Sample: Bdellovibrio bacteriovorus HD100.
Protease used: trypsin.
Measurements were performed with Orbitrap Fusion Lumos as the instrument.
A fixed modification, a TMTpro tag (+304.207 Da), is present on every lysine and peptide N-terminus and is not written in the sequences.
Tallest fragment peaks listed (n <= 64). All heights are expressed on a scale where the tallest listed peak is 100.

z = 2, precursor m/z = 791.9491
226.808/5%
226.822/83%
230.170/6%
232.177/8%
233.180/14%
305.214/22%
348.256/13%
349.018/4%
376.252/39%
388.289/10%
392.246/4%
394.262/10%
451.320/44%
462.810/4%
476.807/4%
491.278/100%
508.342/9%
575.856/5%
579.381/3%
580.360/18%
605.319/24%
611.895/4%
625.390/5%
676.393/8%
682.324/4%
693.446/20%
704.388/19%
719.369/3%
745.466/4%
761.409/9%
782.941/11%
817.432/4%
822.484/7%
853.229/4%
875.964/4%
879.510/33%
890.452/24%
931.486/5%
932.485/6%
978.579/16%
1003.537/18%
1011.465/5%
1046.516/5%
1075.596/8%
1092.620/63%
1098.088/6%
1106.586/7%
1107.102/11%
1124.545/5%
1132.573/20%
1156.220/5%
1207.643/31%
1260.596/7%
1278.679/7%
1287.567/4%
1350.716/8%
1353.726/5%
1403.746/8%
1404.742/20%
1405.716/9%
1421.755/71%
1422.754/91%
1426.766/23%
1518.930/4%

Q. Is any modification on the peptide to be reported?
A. No modifications to list.

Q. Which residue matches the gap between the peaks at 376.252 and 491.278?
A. The gap amounts to 115.026; the matching residue is aspartate (D) at residue mass 115.027.

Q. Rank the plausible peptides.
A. ADEGVNLEK (0.95)

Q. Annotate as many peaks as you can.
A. 451.320 [y1], 580.360 [y2], 693.446 [y3], 1092.620 [y7], 1207.643 [y8], 376.252 [b1], 491.278 [b2], 890.452 [b6], 1003.537 [b7], 1132.573 [b8], 1075.596 [y7-NH3], 348.256 [a1], 782.941 [precursor-H2O++], 305.214 [cleaved tag]